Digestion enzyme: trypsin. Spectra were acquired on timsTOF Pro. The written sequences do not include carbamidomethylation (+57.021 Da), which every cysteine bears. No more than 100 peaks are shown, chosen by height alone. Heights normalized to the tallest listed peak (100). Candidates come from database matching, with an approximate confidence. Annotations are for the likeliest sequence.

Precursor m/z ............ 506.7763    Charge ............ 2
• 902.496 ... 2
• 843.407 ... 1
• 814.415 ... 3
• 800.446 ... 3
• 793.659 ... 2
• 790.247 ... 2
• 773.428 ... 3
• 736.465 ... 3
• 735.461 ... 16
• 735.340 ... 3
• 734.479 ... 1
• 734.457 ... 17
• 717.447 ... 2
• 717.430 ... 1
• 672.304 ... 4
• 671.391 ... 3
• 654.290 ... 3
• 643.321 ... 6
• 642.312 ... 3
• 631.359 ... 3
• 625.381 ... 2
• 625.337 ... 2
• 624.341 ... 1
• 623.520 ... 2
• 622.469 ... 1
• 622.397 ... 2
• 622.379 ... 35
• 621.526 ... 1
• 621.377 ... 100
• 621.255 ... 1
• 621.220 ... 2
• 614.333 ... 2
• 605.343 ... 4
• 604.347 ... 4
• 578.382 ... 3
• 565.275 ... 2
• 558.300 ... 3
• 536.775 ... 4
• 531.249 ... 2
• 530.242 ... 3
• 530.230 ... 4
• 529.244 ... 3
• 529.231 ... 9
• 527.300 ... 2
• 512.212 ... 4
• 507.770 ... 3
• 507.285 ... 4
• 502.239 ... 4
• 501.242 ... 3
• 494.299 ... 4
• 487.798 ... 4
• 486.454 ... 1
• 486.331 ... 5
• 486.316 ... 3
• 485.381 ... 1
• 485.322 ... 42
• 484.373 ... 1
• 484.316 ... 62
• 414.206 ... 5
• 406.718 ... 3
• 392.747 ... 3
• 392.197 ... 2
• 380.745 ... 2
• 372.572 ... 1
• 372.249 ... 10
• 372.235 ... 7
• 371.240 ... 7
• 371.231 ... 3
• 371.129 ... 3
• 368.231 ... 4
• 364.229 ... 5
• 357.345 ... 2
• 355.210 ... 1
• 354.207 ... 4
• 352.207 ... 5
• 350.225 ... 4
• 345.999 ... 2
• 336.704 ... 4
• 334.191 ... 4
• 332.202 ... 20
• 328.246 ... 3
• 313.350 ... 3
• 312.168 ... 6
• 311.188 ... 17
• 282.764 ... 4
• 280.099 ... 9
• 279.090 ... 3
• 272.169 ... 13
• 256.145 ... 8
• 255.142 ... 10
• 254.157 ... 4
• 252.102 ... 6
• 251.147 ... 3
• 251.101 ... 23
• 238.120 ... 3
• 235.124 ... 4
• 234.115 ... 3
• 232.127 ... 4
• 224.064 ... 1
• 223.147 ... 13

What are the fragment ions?
272.17,y(2)
371.24,y(3)
484.32,y(4)
621.38,y(5)
311.19,y(5)²⁺
734.46,y(6)
279.09,b(2)
529.24,b(4)
642.31,b(5)
254.16,y(2)-H2O
255.14,y(2)-NH3
354.21,y(3)-NH3
604.35,y(5)-NH3
717.45,y(6)-NH3
251.10,a(2)
501.24,a(4)
251.15,internal IH
364.23,internal IHI
414.21,internal YIH
252.10,a(2) iso1
355.21,y(3)-NH3 iso1
485.32,y(4) iso1
622.38,y(5) iso1

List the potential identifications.
DYIHIVPR (almost certain, 99%)

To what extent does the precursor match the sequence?
Theoretical m/z 506.7824; mass error -12.0 ppm.

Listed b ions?
b2, b4 and b5.

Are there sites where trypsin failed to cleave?
No, none.